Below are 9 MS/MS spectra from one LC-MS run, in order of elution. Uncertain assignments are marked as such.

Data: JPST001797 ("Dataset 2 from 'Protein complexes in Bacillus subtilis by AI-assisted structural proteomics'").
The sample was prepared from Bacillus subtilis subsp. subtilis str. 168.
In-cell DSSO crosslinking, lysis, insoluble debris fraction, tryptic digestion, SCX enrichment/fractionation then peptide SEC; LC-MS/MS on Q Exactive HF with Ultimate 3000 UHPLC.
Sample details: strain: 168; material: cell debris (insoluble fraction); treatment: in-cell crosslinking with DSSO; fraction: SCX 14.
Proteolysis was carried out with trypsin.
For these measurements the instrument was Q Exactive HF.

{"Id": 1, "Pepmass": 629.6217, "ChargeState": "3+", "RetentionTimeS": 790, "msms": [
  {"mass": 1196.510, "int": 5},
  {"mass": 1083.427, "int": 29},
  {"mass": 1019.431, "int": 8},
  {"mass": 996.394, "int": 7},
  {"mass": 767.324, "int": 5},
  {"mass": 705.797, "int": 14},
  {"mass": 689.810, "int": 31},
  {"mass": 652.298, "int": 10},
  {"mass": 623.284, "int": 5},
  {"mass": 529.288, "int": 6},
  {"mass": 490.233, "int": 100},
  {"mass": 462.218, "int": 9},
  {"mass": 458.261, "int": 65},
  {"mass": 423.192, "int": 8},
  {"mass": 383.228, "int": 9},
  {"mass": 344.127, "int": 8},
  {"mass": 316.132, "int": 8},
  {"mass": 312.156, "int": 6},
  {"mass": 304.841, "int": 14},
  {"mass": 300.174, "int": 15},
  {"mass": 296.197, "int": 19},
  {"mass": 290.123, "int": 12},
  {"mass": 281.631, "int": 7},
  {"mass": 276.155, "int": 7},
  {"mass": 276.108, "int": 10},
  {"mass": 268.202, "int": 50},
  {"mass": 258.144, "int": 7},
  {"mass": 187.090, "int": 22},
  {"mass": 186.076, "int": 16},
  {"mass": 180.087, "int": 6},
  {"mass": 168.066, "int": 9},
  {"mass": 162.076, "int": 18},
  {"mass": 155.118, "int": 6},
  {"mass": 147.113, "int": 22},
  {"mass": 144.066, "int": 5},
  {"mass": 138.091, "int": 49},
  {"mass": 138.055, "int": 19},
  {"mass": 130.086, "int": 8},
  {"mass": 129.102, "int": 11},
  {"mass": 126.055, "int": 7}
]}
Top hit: unknown
Neutral mass: 1885.843 Da

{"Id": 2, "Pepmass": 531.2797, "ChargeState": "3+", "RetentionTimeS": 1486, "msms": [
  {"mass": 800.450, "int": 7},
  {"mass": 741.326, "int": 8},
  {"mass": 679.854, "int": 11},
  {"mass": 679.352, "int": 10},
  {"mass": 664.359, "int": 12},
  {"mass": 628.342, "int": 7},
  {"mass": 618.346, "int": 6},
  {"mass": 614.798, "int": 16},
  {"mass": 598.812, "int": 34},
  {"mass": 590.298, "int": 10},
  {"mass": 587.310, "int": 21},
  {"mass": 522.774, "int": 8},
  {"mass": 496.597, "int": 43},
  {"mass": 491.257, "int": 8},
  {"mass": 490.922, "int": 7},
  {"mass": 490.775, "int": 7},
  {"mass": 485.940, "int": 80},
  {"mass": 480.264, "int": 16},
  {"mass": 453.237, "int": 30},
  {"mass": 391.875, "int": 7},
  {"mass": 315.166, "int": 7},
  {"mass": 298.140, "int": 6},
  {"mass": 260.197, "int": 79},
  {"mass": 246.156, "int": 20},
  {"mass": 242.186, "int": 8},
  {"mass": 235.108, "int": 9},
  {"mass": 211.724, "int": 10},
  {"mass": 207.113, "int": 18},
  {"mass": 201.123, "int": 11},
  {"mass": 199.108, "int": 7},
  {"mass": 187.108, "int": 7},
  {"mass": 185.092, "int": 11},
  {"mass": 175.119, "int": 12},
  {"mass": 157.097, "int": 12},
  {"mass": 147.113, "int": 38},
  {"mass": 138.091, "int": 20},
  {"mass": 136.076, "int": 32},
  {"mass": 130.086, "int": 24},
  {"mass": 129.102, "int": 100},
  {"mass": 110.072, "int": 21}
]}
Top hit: ELGLTKEEM[+15.9949]VEGIK
Match probability: 0.60
Neutral mass: 1590.817 Da
Annotated peaks: y1-H2O 129.102 | y1-NH3 130.086 | y1 147.113 | y2-H2O 242.186 | y2 260.197 | y10²⁺ 590.298

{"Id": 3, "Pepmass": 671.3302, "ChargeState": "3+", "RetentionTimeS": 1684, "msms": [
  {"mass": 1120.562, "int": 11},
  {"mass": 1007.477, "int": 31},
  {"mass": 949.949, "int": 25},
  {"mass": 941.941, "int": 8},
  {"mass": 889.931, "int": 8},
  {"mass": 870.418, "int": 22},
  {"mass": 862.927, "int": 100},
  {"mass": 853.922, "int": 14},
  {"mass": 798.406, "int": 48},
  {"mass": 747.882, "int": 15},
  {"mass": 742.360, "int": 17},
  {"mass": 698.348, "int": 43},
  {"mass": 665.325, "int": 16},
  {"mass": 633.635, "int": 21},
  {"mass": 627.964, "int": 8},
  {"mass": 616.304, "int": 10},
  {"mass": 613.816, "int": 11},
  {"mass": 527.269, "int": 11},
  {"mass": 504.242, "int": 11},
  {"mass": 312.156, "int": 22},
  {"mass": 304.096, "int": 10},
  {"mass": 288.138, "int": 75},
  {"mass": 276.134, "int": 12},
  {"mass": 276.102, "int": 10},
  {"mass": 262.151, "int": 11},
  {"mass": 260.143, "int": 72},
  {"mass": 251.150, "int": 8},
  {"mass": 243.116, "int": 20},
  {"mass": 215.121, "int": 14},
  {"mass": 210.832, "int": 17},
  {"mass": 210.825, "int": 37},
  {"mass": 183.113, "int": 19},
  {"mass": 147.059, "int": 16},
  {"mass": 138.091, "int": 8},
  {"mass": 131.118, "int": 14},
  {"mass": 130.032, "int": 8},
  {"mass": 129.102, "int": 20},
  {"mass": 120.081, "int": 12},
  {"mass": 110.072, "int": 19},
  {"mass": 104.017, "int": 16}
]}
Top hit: LC[+71.0371]ETVFQLHQSQHQSR
Match probability: 0.90
Neutral mass: 2010.969 Da
Annotated peaks: immonium H 110.072 | immonium F 120.081 | internal-LH 251.150 | a2 260.143 | y2 262.151 | internal-C[+71.0371]E-CO 276.102 | internal-FQ 276.134 | b2 288.138 | internal-C[+71.0371]E 304.096 | y8²⁺ 504.242 | y4 527.269 | y10-NH3²⁺ 616.304 | y15³⁺ 633.635 | p-H2O³⁺ 665.325 | y11²⁺ 698.348 | y6 742.360 | y12²⁺ 747.882 | y13²⁺ 798.406 | y14-H2O²⁺ 853.922 | y14²⁺ 862.927 | y7 870.418 | y15²⁺ 949.949 | y8 1007.477 | y9 1120.562

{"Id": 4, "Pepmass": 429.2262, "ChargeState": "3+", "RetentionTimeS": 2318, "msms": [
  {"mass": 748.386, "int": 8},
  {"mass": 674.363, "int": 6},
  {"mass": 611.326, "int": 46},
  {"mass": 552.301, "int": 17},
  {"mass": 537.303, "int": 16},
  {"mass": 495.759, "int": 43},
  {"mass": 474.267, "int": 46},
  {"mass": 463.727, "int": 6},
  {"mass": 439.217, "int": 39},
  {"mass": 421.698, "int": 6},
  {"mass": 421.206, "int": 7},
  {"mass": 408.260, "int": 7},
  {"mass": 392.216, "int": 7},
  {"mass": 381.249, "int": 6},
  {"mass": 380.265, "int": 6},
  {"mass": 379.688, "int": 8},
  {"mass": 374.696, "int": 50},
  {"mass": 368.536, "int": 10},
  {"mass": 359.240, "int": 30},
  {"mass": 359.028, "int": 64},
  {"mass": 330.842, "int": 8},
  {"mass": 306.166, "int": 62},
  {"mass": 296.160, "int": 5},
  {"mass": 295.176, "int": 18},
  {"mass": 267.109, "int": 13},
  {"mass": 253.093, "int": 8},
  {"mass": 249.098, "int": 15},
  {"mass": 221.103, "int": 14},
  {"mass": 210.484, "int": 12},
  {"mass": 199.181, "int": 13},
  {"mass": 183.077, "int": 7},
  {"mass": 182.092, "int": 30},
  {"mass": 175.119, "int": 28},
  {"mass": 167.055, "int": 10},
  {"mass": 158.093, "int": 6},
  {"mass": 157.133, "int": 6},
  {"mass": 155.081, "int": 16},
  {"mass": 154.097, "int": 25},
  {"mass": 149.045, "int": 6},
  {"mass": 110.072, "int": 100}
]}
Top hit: no confident match
Neutral mass: 1284.657 Da

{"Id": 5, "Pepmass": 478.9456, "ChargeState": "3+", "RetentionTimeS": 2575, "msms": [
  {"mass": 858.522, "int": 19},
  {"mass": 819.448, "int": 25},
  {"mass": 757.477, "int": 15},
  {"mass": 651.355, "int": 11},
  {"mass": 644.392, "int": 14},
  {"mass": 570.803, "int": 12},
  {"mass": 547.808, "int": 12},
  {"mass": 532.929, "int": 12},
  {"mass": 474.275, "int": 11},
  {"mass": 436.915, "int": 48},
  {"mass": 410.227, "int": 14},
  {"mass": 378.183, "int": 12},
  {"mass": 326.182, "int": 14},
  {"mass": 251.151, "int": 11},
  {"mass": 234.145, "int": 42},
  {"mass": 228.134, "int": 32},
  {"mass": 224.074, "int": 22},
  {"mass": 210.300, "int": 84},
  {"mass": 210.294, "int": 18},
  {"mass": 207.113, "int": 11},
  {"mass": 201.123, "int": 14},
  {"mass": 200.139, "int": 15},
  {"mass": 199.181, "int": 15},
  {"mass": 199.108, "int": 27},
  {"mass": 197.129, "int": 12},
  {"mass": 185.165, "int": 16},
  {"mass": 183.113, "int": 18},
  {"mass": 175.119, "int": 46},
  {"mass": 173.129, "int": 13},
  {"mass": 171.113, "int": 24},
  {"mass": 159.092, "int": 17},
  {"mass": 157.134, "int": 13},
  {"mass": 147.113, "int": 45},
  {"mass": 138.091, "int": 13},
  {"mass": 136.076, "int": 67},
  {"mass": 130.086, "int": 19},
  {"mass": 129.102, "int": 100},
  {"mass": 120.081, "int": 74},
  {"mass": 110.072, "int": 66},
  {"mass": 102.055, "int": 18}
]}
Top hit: LNIFKPAPHIER
Match probability: 0.99
Mods: none
Chemical formula: C67H107N19O16
Monoisotopic mass: 1433.8143 Da
Backbone bonds with an ion: 6 of 11
Neutral mass: 1433.815 Da
Annotated peaks: immonium E 102.055 | immonium H 110.072 | immonium F 120.081 | y1 175.119 | a2 200.139 | b2 228.134 | y5²⁺ 326.182 | y7²⁺ 410.227 | y8²⁺ 474.275 | y9²⁺ 547.808 | y5 651.355 | y7 819.448

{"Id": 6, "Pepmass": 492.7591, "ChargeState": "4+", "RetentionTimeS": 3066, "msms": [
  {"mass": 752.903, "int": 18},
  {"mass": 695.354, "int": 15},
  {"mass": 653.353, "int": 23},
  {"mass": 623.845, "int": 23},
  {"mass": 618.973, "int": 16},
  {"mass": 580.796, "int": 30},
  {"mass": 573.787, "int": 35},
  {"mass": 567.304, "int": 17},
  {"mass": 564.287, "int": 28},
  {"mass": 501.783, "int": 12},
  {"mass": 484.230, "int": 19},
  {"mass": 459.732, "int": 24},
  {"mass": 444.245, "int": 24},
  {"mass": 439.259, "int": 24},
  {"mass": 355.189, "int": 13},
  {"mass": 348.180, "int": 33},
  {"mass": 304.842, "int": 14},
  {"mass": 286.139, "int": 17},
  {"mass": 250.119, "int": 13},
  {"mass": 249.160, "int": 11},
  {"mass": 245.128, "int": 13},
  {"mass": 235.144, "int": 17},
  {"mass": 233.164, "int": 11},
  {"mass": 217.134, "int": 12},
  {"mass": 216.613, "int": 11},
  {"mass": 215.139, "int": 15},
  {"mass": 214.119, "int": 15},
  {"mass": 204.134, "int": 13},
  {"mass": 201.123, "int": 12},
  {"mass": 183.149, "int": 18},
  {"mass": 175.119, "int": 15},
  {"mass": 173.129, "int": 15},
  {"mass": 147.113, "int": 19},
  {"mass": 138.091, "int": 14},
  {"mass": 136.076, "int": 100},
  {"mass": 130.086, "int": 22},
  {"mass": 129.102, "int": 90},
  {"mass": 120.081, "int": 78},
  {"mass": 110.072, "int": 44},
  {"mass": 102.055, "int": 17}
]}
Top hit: no reliable match
Neutral mass: 1967.007 Da

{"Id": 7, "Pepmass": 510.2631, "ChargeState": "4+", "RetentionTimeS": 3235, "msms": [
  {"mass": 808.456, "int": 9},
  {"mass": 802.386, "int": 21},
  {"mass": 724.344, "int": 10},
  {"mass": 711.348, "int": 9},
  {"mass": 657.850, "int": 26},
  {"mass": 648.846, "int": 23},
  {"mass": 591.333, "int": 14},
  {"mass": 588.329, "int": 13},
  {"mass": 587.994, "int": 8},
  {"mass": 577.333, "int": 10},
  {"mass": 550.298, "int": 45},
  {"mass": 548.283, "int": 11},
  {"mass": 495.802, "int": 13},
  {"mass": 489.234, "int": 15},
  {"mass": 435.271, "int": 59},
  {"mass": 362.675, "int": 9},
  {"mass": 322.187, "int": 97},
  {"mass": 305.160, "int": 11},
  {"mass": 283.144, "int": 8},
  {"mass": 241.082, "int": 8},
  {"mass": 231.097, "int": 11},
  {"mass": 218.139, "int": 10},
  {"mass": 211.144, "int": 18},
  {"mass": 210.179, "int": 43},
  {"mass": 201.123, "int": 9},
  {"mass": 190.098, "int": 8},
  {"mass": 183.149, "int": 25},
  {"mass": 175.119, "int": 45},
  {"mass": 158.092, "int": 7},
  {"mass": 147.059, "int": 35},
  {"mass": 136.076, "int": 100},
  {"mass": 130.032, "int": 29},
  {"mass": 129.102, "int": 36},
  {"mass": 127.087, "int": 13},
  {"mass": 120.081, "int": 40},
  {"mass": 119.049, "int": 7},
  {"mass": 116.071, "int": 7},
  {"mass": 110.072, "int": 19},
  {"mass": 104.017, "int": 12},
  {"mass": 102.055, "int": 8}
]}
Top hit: EETKKPLPLYDC[+71.0371]DLFR
Match probability: 0.90
Neutral mass: 2037.023 Da
Annotated peaks: a1 102.055 | immonium F 120.081 | immonium Y 136.076 | y1-NH3 158.092 | y1 175.119 | internal-PL-CO 183.149 | internal-PL 211.144 | y3²⁺ 218.139 | a2 231.097 | b2-H2O 241.082 | y2-NH3 305.160 | y2 322.187 | y5²⁺ 362.675 | y3 435.271 | internal-PLYD 489.234 | y4 550.298 | b10-H2O²⁺ 591.333 | b11-H2O²⁺ 648.846 | b11²⁺ 657.850 | y5 724.344 | b13²⁺ 802.386 | b7-H2O 808.456

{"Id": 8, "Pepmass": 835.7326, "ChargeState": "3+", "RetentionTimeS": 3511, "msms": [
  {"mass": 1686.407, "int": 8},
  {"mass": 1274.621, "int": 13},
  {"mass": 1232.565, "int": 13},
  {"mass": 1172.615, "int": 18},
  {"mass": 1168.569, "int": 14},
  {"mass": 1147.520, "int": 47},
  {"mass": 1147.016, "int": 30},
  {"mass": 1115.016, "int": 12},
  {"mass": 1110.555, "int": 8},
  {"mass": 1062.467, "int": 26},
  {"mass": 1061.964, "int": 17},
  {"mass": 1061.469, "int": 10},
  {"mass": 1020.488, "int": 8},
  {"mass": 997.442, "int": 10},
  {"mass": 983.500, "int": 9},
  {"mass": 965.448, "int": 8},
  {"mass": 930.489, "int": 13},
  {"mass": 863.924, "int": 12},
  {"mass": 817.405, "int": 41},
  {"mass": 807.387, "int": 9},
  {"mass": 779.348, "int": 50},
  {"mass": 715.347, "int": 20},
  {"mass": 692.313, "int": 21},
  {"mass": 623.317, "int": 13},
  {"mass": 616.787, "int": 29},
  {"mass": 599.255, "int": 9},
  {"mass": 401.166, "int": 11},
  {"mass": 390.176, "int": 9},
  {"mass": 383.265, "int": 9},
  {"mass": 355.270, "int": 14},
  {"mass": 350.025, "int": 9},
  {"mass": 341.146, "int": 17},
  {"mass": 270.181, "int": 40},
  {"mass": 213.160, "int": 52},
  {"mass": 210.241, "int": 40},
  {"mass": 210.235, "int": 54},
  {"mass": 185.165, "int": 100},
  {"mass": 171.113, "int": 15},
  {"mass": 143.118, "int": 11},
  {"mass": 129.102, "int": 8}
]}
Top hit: LVGLEGFEHQYPDQLSGGM[+15.9949]QQR
Match probability: 0.90
Mods: oxidation on M19
Chemical formula: C108H165N31O36S
Monoisotopic mass: 2504.1754 Da
Backbone bonds with an ion: 10 of 21
Neutral mass: 2504.176 Da
Annotated peaks: internal-GL-CO 143.118 | internal-GL 171.113 | a2 185.165 | b2 213.160 | b3 270.181 | internal-PDQ 341.146 | a4 355.270 | b4 383.265 | y7²⁺ 390.176 | y11²⁺ 616.787 | y6 692.313 | y7-CH4SO 715.347 | y7 779.348 | b14²⁺ 807.387 | b15²⁺ 863.924 | y17-CH4SO²⁺ 965.448 | y17²⁺ 997.442 | y9 1020.488 | y18²⁺ 1061.964 | y18²⁺+i 1062.467 | b10 1110.555 | y20-CH4SO²⁺ 1115.016 | y20²⁺ 1147.016 | y20²⁺+i 1147.520 | y11-CH4SO 1168.569 | y11 1232.565

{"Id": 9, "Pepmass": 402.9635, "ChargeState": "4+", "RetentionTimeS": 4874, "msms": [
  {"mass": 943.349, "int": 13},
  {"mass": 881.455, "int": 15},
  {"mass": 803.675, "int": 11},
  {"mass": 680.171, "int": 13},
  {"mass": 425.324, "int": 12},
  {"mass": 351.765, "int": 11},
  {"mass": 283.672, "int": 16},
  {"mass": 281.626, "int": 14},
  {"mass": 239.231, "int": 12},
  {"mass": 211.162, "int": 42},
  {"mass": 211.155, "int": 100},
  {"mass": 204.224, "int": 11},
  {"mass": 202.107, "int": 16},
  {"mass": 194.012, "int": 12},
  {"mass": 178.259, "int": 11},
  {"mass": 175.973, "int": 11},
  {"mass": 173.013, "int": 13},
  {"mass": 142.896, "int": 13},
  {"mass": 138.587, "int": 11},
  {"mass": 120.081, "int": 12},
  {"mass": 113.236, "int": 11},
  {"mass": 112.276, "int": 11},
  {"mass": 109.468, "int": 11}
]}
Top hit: none found
Neutral mass: 1607.825 Da